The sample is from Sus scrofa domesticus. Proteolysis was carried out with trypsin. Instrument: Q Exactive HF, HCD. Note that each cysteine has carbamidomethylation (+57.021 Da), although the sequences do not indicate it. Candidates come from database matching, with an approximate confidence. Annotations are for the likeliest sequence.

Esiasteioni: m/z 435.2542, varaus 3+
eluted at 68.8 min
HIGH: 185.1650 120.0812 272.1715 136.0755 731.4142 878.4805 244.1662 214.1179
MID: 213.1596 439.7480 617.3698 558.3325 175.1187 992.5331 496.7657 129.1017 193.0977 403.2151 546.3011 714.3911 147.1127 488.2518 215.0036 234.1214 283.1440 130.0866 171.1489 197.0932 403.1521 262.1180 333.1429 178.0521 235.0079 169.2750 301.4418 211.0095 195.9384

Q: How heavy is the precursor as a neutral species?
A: Using (m/z − 1.00728) × 3, the mass is 1302.741 Da.

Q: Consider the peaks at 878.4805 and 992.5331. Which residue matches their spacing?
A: It works out to 114.0526, which fits asparagine (N) (residue mass 114.0429).

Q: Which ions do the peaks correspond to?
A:
147.1127	y1
617.3698	y5
731.4142	y6
878.4805	y7
439.7480	y7++
992.5331	y8
496.7657	y8++
546.3011	y9++
213.1596	b2
129.1017	y1-H2O
130.0866	y1-NH3
714.3911	y6-NH3
488.2518	y8-NH3++
185.1650	a2
214.1179	internal VN
234.1214	internal NF-CO
262.1180	internal NF
120.0812	imm. F

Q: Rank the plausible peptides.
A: LVVNFNSNRLK
Probability correct: 99%

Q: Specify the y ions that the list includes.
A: y1, y5, y6, y7, y8 and y9.

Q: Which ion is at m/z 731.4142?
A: m/z 731.4142 is assigned as y6, that is, the last 6 residues (NSNRLK), charge 1+.

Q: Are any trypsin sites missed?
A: 1 (after R9).

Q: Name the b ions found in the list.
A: b2.